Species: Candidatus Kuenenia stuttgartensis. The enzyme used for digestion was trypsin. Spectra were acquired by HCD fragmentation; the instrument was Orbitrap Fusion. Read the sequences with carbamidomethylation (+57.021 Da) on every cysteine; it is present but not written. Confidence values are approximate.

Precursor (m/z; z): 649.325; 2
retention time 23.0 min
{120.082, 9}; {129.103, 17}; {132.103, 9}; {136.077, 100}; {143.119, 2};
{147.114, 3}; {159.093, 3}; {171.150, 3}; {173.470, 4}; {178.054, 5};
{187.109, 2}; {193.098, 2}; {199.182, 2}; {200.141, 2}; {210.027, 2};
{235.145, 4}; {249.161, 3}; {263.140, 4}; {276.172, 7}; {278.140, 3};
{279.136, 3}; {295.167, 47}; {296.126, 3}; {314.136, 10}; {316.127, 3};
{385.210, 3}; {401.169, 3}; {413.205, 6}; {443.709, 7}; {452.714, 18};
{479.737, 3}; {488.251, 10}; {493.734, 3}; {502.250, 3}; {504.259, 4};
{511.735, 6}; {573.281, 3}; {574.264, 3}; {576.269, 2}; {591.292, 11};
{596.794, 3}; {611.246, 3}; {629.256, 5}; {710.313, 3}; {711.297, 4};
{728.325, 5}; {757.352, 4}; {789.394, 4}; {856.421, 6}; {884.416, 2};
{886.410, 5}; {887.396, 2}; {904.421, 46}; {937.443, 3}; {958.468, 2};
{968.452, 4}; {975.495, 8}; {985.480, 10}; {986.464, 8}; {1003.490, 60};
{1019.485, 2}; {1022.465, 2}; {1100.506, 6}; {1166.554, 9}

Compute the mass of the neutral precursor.
Result 1296.635 Da; calc: (m/z − 1.00728) × 2.

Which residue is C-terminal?
That is leucine or isoleucine (L/I).

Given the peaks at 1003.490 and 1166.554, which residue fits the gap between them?
A residue mass of 163.063, that of tyrosine (Y), matches the observed gap of 163.064.

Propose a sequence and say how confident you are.
- FKGGNSPTDVYL: 95%

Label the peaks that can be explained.
136.077 → imm Y
1003.490 → b10
295.167 → y2
904.421 → b9
452.714 → b9^2
591.292 → b6
314.136 → internal-PTD
985.480 → b10-H2O
132.103 → y1
1166.554 → b11
120.082 → imm F
975.495 → a10
986.464 → b10-NH3
443.709 → b9-H2O^2
276.172 → b2
413.205 → internal-PTDV
886.410 → b9-H2O
789.394 → b8
504.259 → b5
235.145 → internal-VY-CO
263.140 → internal-VY
574.264 → b6-NH3
401.169 → internal-SPTD
493.734 → b10-NH3^2
296.126 → internal-PTD-H2O
573.281 → b6-H2O
502.250 → b10^2
316.127 → internal-GGNS
576.269 → internal-PTDVY
887.396 → b9-NH3

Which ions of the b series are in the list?
b2, b5, b6, b8, b9, b10 and b11.

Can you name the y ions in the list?
y1 and y2.